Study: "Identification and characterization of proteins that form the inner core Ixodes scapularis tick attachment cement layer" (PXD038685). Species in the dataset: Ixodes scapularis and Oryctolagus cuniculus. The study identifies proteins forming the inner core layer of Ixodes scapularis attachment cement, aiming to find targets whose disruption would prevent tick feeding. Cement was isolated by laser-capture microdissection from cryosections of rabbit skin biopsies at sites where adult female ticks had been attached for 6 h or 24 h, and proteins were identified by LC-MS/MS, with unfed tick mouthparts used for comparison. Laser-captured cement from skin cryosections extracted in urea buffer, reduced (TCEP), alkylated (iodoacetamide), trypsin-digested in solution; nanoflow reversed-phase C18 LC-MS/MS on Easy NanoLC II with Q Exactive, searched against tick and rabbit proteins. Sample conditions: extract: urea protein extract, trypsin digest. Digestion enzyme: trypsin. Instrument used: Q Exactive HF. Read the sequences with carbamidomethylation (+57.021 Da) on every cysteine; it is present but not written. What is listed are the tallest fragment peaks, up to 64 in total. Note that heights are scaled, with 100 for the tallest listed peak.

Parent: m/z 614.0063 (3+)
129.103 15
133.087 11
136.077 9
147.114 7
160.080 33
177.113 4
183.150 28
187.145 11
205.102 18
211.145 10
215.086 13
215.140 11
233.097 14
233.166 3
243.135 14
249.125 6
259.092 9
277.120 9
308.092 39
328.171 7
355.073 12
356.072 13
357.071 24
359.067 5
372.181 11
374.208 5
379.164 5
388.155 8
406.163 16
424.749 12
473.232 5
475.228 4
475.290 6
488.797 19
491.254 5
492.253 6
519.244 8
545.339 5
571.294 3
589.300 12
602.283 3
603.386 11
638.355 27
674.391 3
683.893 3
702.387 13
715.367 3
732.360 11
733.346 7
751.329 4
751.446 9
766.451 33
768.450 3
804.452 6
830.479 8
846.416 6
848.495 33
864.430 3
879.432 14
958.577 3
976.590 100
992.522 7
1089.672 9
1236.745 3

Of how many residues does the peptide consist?
15 residues.

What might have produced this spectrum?
MTLEEFLPIYSQIKK 99%

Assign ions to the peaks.
976.590: y8
766.451: y6
488.797: y8++
205.102: a2
406.163: EEF internal
129.103: y1-H2O
233.097: b2
702.387: PIYSQI internal
215.086: b2-H2O
589.300: PIYSQ internal
372.181: LEE internal
603.386: y5
1089.672: y9
136.077: imm. Y
388.155: EEF-H2O internal
147.114: y1
328.171: b3-H2O
846.416: b7-H2O
379.164: YSQ internal
374.208: PIY internal
545.339: y9++
475.228: b4
1236.745: y10
674.391: y11-H2O++
864.430: b7
958.577: y8-H2O

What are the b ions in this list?
b2, b4 and b7.

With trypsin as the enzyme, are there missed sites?
Count: 1. Location: after K14.

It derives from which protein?
Putative myosin alkali light chain protein (A0A4D5RFL1, Ixodes scapularis), residues 62 to 76 (shared; other genes: 1).

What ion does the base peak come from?
m/z 976.590 corresponds to y8, i.e. the last 8 residues (PIYSQIKK), charge 1+.